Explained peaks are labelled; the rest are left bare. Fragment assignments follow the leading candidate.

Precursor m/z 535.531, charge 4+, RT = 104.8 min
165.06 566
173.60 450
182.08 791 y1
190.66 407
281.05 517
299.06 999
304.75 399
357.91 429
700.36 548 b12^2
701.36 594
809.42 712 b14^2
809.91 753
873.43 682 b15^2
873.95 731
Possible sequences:
#1 QRPSAEELLTHHFAQLVY [tentative, 60%]

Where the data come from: The sample originates from Mus musculus. Peptides were produced with trypsin as the protease. Mass spectrometer: Orbitrap Exploris 480. Fragmentation method: HCD.